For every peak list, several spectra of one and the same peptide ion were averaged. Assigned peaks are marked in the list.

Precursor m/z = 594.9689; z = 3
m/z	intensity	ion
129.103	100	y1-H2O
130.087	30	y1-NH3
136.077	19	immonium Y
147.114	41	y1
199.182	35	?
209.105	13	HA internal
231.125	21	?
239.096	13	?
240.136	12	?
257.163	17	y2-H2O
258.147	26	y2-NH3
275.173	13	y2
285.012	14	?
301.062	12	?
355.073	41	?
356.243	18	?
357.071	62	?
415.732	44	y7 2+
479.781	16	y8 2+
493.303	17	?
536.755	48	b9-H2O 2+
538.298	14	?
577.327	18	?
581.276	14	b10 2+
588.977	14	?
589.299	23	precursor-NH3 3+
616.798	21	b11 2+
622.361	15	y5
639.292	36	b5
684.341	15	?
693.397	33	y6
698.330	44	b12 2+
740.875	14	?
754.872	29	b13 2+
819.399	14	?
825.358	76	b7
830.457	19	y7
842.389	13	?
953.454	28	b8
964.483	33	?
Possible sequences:
1) RYGFDADKHAAYIQK [confident, 99%]
Mods: none | Formula: C81H119N23O23 | Explained intensity: 65% | From protein: Mannitol-1-phosphate 5-dehydrogenase (mtlD, P09424)

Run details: Sample organism: Escherichia coli. Peptide fragmentation: HCD.